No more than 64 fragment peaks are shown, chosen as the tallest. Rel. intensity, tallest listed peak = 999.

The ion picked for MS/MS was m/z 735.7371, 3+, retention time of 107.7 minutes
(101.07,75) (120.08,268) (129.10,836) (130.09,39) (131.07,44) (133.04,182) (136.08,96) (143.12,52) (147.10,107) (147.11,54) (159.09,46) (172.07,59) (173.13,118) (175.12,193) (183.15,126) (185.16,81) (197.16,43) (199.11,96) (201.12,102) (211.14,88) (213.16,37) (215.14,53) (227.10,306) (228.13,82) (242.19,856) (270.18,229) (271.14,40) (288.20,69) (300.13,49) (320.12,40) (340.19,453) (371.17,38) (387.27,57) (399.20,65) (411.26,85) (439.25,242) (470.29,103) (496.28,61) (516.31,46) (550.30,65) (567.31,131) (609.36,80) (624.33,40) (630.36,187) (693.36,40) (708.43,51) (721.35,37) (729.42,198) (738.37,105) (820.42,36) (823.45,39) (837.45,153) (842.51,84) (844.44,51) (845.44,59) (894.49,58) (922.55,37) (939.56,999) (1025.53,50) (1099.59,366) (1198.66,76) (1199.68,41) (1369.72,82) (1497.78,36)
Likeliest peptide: [Carbamidomethyl]-VLPELVQGNVC[Carbamidomethyl]PLVNEVLR
Estimated probability: 0.55
Not ruled out: VLPE[Carbamidomethyl]LVQGNVC[Carbamidomethyl]PLVNEVLR, probability 0.10
Measured neutral mass: 2204.189 Da
Peak identities, assuming the first: 939.56: y8, 242.19: a2, 129.10: a1, 340.19: internal LPE, 1099.59: y9, 227.10: internal PE, 439.25: internal PELV, 270.18: b2, 729.42: y6, 175.12: y1, 630.36: y5, 133.04: imm(C(cam)), 567.31: internal PELVQ, 183.15: internal LP-CO, 470.29: y8²⁺, 199.11: internal PE-CO, 211.14: internal LP, 842.51: y7, 1369.72: y12, 228.13: internal VQ, 185.16: internal LV-CO, 609.36: b5, 1198.66: y10, 101.07: imm(Q), 288.20: y2, 399.20: internal VQGN, 550.30: y9²⁺, 496.28: b4, 172.07: internal GN, 387.27: y3, 708.43: b6, 516.31: y4, 624.33: internal PELVQG, 271.14: internal GNV, 213.16: internal LV, 1497.78: y13

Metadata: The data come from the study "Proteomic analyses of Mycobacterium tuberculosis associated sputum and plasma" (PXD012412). The study covers Mycobacterium tuberculosis and Homo sapiens. Proteomic survey of sputum and blood plasma from people with active tuberculosis, latent tuberculosis and healthy individuals, aiming to find biomarkers that distinguish infection outcomes. Recorded for this sample: extract: FASP tryptic digest. Peptides were generated by digestion with trypsin. Acquisition: HCD on Q Exactive.